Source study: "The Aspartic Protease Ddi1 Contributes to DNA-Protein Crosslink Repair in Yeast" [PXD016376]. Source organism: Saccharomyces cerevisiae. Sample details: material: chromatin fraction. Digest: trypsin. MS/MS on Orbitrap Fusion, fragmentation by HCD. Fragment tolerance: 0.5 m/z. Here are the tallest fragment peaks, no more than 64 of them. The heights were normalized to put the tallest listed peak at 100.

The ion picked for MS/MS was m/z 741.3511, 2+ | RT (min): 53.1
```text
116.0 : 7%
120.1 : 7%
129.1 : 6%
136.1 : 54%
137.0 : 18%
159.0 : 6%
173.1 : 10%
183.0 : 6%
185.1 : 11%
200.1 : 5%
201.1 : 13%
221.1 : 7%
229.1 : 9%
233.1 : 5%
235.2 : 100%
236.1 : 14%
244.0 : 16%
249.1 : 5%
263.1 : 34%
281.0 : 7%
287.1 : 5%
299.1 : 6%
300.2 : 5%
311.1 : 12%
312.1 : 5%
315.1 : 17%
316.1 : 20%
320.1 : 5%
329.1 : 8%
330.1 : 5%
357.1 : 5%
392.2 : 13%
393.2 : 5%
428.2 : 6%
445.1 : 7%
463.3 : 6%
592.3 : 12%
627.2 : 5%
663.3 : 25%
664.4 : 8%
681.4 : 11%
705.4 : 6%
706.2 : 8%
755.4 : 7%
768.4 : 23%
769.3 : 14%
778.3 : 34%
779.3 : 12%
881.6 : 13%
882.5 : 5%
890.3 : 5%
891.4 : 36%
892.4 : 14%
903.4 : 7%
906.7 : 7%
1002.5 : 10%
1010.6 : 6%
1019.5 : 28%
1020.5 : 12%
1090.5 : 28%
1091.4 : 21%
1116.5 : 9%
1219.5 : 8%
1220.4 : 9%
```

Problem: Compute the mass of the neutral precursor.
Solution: The value is 1480.688 Da, the product of (m/z − 1.00728) and 2.

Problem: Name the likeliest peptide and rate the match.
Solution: YVEAQLDAFEMR(+10.01)
ID confidence: very strong

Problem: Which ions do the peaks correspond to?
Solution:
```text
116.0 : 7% ?
120.1 : 7% Imm-F
129.1 : 6% ?
136.1 : 54% ?
137.0 : 18% ?
159.0 : 6% ?
173.1 : 10% ?
183.0 : 6% ?
185.1 : 11% y1
200.1 : 5% ?
201.1 : 13% ?
221.1 : 7% ?
229.1 : 9% ?
233.1 : 5% ?
235.2 : 100% a2
236.1 : 14% ?
244.0 : 16% ?
249.1 : 5% ?
263.1 : 34% b2
281.0 : 7% ?
287.1 : 5% ?
299.1 : 6% y2-NH3
300.2 : 5% ?
311.1 : 12% ?
312.1 : 5% ?
315.1 : 17% ?
316.1 : 20% y2
320.1 : 5% ?
329.1 : 8% ?
330.1 : 5% ?
357.1 : 5% ?
392.2 : 13% b3
393.2 : 5% b3 iso1
428.2 : 6% y3-NH3
445.1 : 7% ?
463.3 : 6% b4
592.3 : 12% y4
627.2 : 5% ?
663.3 : 25% y5
664.4 : 8% y5 iso1
681.4 : 11% ?
705.4 : 6% ?
706.2 : 8% ?
755.4 : 7% ?
768.4 : 23% ?
769.3 : 14% ?
778.3 : 34% y6
779.3 : 12% y6 iso1
881.6 : 13% ?
882.5 : 5% ?
890.3 : 5% b8
891.4 : 36% y7
892.4 : 14% y7 iso1
903.4 : 7% ?
906.7 : 7% ?
1002.5 : 10% y8-NH3
1010.6 : 6% ?
1019.5 : 28% y8
1020.5 : 12% ?
1090.5 : 28% y9
1091.4 : 21% y9 iso1
1116.5 : 9% ?
1219.5 : 8% y10
1220.4 : 9% ?
```

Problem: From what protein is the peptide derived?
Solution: Glucan 1,3-beta-glucosidase I/II (EXG1, P23776), residues 392 to 403.